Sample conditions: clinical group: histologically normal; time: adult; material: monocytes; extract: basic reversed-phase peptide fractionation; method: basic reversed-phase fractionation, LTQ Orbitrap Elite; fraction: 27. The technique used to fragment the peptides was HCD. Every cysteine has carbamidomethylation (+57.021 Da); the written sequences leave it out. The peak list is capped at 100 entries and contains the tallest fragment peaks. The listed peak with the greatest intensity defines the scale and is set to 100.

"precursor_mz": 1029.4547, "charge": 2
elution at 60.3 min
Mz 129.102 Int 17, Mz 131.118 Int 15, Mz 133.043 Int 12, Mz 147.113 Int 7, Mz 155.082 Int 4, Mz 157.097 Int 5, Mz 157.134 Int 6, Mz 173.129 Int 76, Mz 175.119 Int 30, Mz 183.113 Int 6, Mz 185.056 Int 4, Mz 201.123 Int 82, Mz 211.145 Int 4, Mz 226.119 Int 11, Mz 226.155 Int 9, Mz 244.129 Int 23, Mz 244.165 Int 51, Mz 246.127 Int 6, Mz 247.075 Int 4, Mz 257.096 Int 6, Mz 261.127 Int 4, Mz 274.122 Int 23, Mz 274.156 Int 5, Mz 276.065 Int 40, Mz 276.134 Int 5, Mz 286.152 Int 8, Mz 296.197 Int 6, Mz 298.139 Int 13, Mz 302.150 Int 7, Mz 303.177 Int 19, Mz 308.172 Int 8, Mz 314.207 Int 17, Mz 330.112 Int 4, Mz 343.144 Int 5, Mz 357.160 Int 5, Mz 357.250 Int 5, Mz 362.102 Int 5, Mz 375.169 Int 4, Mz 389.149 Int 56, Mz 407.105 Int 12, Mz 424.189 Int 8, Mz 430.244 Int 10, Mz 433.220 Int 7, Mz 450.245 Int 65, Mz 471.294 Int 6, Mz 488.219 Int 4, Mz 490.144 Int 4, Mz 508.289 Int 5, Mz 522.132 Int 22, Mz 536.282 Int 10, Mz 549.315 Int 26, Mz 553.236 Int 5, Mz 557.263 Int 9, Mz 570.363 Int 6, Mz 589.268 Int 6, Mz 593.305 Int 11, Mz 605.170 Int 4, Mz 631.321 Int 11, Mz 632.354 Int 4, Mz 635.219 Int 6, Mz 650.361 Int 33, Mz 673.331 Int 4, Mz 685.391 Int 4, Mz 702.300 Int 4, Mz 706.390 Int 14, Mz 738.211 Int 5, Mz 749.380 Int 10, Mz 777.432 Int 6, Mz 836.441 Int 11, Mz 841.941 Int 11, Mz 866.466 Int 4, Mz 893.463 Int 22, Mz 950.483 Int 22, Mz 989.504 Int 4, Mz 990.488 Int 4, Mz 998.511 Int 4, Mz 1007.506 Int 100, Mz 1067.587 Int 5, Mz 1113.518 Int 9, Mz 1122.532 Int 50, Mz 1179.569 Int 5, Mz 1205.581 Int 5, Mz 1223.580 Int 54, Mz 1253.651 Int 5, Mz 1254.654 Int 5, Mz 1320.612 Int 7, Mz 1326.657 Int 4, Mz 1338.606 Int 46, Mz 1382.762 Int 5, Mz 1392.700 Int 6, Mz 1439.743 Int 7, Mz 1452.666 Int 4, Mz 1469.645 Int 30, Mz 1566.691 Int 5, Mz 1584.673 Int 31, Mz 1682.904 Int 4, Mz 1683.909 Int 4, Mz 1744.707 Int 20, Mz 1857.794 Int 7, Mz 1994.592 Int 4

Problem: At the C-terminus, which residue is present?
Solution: R (arginine).

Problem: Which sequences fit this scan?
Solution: TVLCDMDTDGGGWTVFQR
Certainty: firm

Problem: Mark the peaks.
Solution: 1007.506 = y9, 201.123 = b2, 173.129 = a2, 450.245 = y3, 389.149 = internal LCD, 1223.580 = y11, 1122.532 = y10, 1338.606 = y12, 276.065 = internal CD, 650.361 = y5, 1584.673 = y14, 175.119 = y1, 1469.645 = y13, 549.315 = y4, 274.122 = internal LC, 893.463 = y7, 522.132 = internal CDMD, 950.483 = y8, 1744.707 = y15, 303.177 = y2, 314.207 = b3, 133.043 = Imm-C(cam), 407.105 = internal CDM, 836.441 = y6, 286.152 = y2-NH3, 1857.794 = y16, 433.220 = y3-NH3, 589.268 = b5, 246.127 = internal LC-CO, 296.197 = b3-H2O, 183.113 = b2-H2O, 362.102 = internal DMD, 276.134 = internal FQ, 247.075 = internal DM, 632.354 = y5-H2O, 488.219 = internal VLCD, 702.300 = b6-H2O